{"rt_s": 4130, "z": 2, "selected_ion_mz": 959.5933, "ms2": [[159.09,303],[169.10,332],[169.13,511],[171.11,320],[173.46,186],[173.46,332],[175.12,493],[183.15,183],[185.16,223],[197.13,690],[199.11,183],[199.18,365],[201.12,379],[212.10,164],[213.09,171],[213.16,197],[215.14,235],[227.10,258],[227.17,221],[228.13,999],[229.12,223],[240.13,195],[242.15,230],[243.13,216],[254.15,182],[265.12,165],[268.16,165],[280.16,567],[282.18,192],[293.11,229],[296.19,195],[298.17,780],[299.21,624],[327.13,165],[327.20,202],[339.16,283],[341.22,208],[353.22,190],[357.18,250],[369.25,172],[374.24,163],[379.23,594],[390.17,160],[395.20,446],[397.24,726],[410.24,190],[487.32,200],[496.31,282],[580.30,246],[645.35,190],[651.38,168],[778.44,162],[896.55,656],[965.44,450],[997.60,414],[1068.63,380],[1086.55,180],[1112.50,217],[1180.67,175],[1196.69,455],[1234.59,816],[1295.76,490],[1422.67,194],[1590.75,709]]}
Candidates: {"LIPVTVVQATPNVVLQVK": 0.90}
Modified residues: none
Elemental formula: C89H156N22O24
Precursor error: +3.0 ppm
Share of listed intensity explained: 16%
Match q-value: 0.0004
Precursor neutral mass: 1917.172 Da
Residues the ladder does not order: P3-V6, P11-V14, Q16-K18
Fragment matches: 199.18 = a2, 227.17 = b2, 374.24 = y3, 487.32 = y4, 896.55 = y8, 997.60 = y9, 1068.63 = y10, 1196.69 = y11, 1295.76 = y12

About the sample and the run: Sample details: organism: mouse gut microbiome with Escherichia coli spike-in; material: feces peptides spiked with E. coli peptides; treatment: 13C-labeled E. coli peptide spike-in; dose: 50 atom% 13C. Digestion: trypsin. Instrument = Orbitrap Fusion; fragmentation = HCD.